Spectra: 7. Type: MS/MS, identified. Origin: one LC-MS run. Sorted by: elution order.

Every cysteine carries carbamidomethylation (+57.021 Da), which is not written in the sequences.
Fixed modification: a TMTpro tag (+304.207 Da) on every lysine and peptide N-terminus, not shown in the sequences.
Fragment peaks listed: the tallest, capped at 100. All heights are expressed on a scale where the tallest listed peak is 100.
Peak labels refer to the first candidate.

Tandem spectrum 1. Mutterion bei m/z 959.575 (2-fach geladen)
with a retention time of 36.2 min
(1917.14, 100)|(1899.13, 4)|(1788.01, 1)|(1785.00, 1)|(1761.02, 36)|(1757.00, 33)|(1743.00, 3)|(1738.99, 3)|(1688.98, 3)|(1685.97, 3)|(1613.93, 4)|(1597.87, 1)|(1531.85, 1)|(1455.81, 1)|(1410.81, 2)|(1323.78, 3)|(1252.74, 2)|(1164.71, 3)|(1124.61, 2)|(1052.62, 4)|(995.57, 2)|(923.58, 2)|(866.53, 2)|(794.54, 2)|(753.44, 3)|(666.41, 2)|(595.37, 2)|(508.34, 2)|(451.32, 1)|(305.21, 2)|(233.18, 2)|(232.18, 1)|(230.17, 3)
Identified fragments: 451.32 y1, 508.34 y2, 595.37 y3, 666.41 y4, 753.44 y5, 866.53 y6, 995.57 y7, 1124.61 y8, 794.54 b2, 923.58 b3, 1052.62 b4, 1252.74 b6, 1323.78 b7, 1410.81 b8, 305.21 cleaved tag
Candidate sequences:
- GKEELSASGK: very likely, 90%
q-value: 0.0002

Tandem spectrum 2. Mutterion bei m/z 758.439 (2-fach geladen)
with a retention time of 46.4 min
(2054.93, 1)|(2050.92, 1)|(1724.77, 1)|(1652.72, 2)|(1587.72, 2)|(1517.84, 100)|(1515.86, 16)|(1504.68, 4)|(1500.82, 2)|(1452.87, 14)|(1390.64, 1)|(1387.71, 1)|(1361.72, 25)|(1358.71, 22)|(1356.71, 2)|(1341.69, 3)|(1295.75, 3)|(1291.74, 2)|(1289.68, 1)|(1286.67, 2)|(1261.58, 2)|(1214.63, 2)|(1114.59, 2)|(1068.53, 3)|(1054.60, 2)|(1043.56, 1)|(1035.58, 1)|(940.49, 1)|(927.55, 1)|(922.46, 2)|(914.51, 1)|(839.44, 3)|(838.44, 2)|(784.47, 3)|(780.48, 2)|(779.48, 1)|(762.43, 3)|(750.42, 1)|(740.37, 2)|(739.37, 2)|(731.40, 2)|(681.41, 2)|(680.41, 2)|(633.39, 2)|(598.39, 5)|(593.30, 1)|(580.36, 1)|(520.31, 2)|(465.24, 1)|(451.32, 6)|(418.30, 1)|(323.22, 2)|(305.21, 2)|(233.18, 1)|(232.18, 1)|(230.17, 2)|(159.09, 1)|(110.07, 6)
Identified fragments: 451.32 y1, 580.36 y2, 780.48 y4, 418.30 b1, 305.21 cleaved tag
Candidate sequences:
- INGM[Oxidation]SIEK: very likely, 90%
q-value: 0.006
Looks chimeric with: SQLECHSDQNM[Oxidation]HQAEEWFK/4 at m/z 757.86, with 520.31 b2, 598.39 y2, 633.39 b3, 762.43 b4, 784.47 y3, 922.46 b5, 1261.58 b8

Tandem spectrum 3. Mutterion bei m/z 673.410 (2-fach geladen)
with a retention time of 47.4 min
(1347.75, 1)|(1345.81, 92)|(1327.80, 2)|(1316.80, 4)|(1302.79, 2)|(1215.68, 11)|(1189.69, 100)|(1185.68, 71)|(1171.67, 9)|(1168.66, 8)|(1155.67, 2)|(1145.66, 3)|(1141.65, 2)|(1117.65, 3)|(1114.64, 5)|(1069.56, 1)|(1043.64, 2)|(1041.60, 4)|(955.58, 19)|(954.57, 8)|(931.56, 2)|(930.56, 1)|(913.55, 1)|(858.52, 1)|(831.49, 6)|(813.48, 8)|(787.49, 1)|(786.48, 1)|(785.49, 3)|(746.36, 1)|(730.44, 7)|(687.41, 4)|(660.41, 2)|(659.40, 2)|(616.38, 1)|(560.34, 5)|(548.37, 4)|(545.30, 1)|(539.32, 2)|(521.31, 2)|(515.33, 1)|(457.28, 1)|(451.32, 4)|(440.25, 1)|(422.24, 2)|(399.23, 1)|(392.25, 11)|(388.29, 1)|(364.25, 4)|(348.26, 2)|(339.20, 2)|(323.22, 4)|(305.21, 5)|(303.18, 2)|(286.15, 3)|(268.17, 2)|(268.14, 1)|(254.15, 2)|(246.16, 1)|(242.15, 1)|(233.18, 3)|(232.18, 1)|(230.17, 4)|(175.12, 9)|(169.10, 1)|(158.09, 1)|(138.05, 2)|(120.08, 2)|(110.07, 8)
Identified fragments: 175.12 y1, 303.18 y2, 515.33 y4, 616.38 y5, 687.41 y6, 786.48 y7, 954.57 y9, 392.25 b1, 560.34 b3, 659.40 b4, 730.44 b5, 831.49 b6, 930.56 b7, 1043.64 b8, 158.09 y1-NH3, 286.15 y2-NH3, 399.23 y3-NH3, 813.48 b6-H2O, 364.25 a1, 1345.81 precursor, 305.21 cleaved tag
Candidate sequences:
- SPAVATVIQR: near certain, 99%
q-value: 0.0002

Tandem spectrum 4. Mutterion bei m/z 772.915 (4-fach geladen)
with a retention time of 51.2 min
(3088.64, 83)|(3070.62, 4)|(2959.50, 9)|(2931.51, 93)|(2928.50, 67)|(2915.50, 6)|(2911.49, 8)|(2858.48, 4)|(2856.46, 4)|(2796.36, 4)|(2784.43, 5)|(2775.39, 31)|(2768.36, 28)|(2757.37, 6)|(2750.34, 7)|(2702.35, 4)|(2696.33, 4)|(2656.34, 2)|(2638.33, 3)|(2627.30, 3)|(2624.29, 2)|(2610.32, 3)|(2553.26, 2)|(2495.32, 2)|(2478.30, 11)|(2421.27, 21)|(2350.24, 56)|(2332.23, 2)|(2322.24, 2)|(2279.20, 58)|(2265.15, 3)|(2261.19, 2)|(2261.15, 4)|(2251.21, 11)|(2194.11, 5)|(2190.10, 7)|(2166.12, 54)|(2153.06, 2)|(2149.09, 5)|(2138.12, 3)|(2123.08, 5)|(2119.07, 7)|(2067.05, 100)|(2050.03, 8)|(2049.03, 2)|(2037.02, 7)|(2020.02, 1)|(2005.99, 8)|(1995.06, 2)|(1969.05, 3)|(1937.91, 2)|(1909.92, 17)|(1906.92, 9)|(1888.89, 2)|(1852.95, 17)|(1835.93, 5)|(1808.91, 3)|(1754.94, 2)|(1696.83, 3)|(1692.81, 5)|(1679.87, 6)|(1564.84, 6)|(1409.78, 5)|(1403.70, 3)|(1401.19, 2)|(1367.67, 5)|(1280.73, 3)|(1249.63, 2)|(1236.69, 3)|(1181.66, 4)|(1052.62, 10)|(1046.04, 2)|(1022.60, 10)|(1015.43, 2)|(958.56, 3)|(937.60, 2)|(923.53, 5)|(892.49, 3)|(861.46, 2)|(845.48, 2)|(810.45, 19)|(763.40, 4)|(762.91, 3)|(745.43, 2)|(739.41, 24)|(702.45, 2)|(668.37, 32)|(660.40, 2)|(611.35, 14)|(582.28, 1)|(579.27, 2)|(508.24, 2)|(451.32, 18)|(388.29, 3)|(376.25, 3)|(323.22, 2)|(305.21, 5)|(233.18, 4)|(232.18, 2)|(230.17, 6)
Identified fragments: 451.32 y1, 611.35 y2, 668.37 y3, 739.41 y4, 810.45 y5, 923.53 y6, 1022.60 y7, 1236.69 y9, 1564.84 y12, 1679.87 y13, 1808.91 y14, 2037.02 y16, 376.25 b1, 937.60 b3, 1052.62 b4, 1181.66 b5, 1280.73 b6, 1409.78 b7, 762.91 b8(2+), 1852.95 b11, 2067.05 b13, 2166.12 b14, 2279.20 b15, 2350.24 b16, 2421.27 b17, 2478.30 b18, 2638.33 b19, 1835.93 b11-NH3, 2049.03 b13-H2O, 2050.03 b13-NH3, 2149.09 b14-NH3, 2261.19 b15-H2O, 2332.23 b16-H2O, 2138.12 a14, 2251.21 a15, 2322.24 a16, 2610.32 a19, 3088.64 precursor, 305.21 cleaved tag, 763.40 b8(2+) isotope
Candidate sequences:
- AKEDEVEDRGDVDVLAAGCK: near certain, 99%
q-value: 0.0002

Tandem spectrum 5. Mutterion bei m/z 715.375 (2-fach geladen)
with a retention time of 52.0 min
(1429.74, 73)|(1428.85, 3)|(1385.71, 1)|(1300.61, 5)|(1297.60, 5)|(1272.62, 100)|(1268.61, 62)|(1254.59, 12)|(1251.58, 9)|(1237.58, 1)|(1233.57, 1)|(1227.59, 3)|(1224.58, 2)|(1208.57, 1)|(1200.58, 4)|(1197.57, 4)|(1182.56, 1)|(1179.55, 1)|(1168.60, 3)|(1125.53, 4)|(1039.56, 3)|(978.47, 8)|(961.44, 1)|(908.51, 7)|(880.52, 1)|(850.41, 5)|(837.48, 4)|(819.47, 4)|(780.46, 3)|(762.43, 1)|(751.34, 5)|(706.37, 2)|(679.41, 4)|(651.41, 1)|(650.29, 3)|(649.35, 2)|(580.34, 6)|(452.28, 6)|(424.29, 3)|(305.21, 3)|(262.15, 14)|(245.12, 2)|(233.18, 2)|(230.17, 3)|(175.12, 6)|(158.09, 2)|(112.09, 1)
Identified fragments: 175.12 y1, 262.15 y2, 650.29 y6, 751.34 y7, 850.41 y8, 978.47 y9, 452.28 b1, 580.34 b2, 679.41 b3, 780.46 b4, 837.48 b5, 908.51 b6, 1039.56 b7, 1168.60 b8, 158.09 y1-NH3, 245.12 y2-NH3, 961.44 y9-NH3, 819.47 b5-H2O, 424.29 a1, 651.41 a3, 880.52 a6, 706.37 precursor-H2O(2+), 1429.74 precursor, 112.09 imm R-NH3, 305.21 cleaved tag
Candidate sequences:
- FQVTGAMESR: near certain, 99%
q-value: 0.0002

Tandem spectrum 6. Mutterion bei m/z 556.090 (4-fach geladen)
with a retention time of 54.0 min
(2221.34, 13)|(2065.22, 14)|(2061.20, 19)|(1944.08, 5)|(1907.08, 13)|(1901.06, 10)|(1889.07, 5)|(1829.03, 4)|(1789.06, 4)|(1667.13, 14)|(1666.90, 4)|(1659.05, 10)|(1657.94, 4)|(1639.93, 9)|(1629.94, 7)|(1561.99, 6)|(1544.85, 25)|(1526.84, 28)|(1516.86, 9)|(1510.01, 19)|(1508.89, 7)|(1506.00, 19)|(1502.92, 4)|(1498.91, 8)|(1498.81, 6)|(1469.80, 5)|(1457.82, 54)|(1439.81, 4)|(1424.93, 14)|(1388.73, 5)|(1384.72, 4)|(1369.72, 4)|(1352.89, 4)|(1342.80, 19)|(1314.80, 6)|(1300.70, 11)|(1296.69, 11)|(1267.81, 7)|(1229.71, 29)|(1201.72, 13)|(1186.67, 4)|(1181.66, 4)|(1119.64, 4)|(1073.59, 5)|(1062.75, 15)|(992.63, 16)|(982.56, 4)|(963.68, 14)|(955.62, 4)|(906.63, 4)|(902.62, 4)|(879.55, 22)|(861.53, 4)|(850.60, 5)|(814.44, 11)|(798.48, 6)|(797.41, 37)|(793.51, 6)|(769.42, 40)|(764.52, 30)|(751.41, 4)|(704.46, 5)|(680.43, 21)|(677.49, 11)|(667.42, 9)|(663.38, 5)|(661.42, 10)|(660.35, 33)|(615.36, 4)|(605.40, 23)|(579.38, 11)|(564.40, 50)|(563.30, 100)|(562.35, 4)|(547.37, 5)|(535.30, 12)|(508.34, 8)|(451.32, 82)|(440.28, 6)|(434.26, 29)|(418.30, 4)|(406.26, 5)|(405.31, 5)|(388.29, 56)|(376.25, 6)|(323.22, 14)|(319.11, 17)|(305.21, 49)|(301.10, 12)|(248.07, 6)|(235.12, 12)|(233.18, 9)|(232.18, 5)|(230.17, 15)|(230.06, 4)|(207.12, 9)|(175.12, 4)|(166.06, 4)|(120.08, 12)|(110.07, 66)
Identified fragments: 451.32 y1, 564.40 y2, 677.49 y3, 764.52 y4, 879.55 y5, 992.63 y6, 1424.93 y7, 1561.99 y8, 1659.05 y9, 434.26 b1, 563.30 b2, 660.35 b3, 797.41 b4, 1229.71 b5, 615.36 b5(2+), 1342.80 b6, 1457.82 b7, 1544.85 b8, 1657.94 b9, 861.53 y5-H2O, 704.46 y7-NH3(2+), 663.38 b6-NH3(2+), 1439.81 b7-H2O, 1526.84 b8-H2O, 1639.93 b9-H2O, 406.26 a1, 535.30 a2, 769.42 a4, 1201.72 a5, 1314.80 a6, 1516.86 a8, 1629.94 a9, 2221.34 precursor, 207.12 PH-CO internal, 235.12 PH internal, 661.42 KLD internal, 667.42 PHK internal, 798.48 HKLD internal, 982.56 PHKLDS internal, 110.07 imm H, 305.21 cleaved tag
Candidate sequences:
- EEPHKLDSLLK: near certain, 99%
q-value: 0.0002

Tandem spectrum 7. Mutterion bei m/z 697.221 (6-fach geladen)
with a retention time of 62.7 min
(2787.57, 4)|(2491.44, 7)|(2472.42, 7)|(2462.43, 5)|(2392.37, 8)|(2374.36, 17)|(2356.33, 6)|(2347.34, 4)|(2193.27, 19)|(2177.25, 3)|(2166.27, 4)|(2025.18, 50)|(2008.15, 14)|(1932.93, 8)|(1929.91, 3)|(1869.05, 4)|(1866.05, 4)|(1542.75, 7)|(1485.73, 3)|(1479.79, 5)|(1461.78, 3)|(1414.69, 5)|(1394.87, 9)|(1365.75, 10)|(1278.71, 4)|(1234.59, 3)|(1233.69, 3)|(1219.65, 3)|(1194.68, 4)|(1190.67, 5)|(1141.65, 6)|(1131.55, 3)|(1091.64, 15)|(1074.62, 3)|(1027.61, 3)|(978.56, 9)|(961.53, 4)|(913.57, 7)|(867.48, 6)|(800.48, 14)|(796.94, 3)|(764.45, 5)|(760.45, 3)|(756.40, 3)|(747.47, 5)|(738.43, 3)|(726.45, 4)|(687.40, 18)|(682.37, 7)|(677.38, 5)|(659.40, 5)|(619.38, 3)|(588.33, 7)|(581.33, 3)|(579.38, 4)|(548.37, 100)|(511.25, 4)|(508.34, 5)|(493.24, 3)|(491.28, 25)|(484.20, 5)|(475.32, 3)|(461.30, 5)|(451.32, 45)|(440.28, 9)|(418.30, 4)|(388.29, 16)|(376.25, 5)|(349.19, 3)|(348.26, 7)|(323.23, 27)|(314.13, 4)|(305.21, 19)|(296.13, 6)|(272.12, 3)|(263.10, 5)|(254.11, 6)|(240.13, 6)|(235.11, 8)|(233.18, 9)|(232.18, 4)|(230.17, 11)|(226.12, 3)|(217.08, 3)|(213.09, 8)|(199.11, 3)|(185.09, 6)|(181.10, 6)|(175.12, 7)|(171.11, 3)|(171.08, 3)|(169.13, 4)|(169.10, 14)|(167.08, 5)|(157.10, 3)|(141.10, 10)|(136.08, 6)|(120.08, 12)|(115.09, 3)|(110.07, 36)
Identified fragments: 451.32 y1, 548.37 y2, 764.45 y4, 376.25 b1, 491.28 b2, 588.33 b3, 687.40 b4, 800.48 b5, 913.57 b6, 1027.61 b7, 1141.65 b8, 1278.71 b9, 1365.75 b10, 1479.79 b11, 796.94 b12(2+), 2025.18 b13, 2193.27 b15, 659.40 y3-H2O, 1461.78 b11-H2O, 2008.15 b13-NH3, 2472.42 b18-H2O, 348.26 a1, 141.10 PA-CO internal, 157.10 PS-CO internal, 167.08 PS-H2O internal, 169.10 PA internal, 171.11 PT-CO internal, 181.10 PT-H2O internal, 185.09 PS internal, 199.11 PT internal, 213.09 DP internal, 217.08 DT internal, 240.13 PAA internal, 254.11 PSS-H2O internal, 272.12 PSS internal, 296.13 PDT-H2O internal, 314.13 PDT internal, 440.28 VLLN internal, 484.20 PSSPD internal, 511.25 PAAPSS internal, 747.47 SNLK internal, 110.07 imm H, 305.21 cleaved tag
Candidate sequences:
- ADPVLLNNHSNLKPAPTVPAAPSSPDTTSEPK: near certain, 99%
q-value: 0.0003

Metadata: Sampled organism(s): Rattus norvegicus. Conditions of this sample: material: hippocampus; time: aged (70 weeks old at start); tmt mix: ethanol gavage and water gavage rats; fraction: 17. enzyme=trypsin. The instrument was Q Exactive HF.